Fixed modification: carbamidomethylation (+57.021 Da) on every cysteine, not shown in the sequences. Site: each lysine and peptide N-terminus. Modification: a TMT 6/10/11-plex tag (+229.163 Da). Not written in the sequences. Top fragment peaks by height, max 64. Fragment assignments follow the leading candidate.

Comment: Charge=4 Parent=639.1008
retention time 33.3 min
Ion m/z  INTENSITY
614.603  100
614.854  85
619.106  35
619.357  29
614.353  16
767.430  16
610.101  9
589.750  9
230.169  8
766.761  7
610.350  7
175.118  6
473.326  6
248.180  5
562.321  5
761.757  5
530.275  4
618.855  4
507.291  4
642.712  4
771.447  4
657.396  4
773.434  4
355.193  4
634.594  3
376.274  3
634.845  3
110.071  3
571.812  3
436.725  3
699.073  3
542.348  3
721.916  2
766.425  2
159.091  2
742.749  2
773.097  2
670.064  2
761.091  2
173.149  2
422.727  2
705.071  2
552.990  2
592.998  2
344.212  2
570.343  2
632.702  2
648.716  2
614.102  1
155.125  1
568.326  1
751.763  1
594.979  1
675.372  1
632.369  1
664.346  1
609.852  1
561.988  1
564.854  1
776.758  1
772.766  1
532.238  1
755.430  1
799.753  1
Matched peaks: {"175.12": "y1 +R", "771.45": "y6", "564.85": "y7^2 +K", "657.40": "y9^2 +GQ", "721.92": "y10^2 +E", "675.37": "y13^3 +KGS[+79.9663]", "344.21": "b1 +N", "530.28": "b3 +AD", "594.98": "b10^3", "507.29": "b6-H3PO4^2", "571.81": "b7-H3PO4^2", "664.35": "b9-H3PO4^2", "614.60": "p-H3PO4^4", "634.59": "p-H2O^4", "634.85": "p-NH3^4", "159.09": "imm(W)", "230.17": "tag ion", "614.85": "p-H3PO4^4 iso1"}
Hits:
1) NADKGS[+79.9663]EGQKPIISWR (prob. 90%)
Modified residues: phosphorylation on S6; Chemical formula: C101[13C]12H185N27[15N]3O34P; Monoisotopic mass: 2552.3721 Da; Mass error: +0.8 ppm; Intensity explained: 52%; Bond coverage: 7 of 15; Observed mass: 2552.374 Da

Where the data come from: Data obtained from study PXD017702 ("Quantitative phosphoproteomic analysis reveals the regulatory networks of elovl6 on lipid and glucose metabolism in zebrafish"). Sample: Danio rerio. Sample details: material: liver; extract: IMAC phosphopeptide enrichment; tmt mix: wild type and elovl6 knockout livers. Proteins were digested with trypsin. Fragment spectra were generated by HCD and measured on Q Exactive Plus.